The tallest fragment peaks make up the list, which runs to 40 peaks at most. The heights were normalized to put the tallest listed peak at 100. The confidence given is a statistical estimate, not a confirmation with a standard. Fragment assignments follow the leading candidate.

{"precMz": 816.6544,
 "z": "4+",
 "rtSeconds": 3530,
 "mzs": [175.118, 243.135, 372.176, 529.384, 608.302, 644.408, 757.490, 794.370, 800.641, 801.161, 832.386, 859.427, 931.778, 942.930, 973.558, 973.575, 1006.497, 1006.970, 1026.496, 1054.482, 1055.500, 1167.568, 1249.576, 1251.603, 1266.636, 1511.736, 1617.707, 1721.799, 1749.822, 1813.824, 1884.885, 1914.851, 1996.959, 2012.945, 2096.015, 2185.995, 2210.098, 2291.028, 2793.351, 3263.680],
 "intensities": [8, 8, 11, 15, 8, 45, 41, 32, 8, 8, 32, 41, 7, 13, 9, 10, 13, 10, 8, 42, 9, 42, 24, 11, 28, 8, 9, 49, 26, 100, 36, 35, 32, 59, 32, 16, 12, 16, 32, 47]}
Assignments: 175.12 is y1 +R | 529.38 is y4 +LIK | 644.41 is y5 +D | 757.49 is y6 +I | 973.58 is y8 +SE | 1721.80 is y14 | 1884.89 is y15 +Y | 942.93 is y15++ | 2210.10 is y18 +IVI | 2793.35 is y23 | 931.78 is y23+++ | 243.14 is b2 +LE | 372.18 is b3 +E | 608.30 is b5 +VH | 794.37 is b7 +AD | 1054.48 is b9 +PY | 1167.57 is b10 +I | 1266.64 is b11 +V | 2012.95 is b17 | 1006.97 is b17++ | 2291.03 is b19 +YD
Possible peptides:
- LEEVHADPYIVIYHDAM[Oxidation]YDSEIDLIKR | 99%
Mods: oxidation on M17
Explained intensity: 53%
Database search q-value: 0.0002
Protein's organism: Drosophila melanogaster
Measured neutral mass: 3262.588 Da
Order not shown by the fragments: L1-E2, A6-D7, P8-Y9, H14-M17, Y18-D19, S20-E21, L24-K26

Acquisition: Material from Drosophila melanogaster was analysed. Conditions of this sample: strain: S2 cells; material: nuclear extract; extract: immunoprecipitation eluate. Proteolytic enzyme: trypsin. Measurements were performed with Orbitrap Fusion Lumos as the instrument.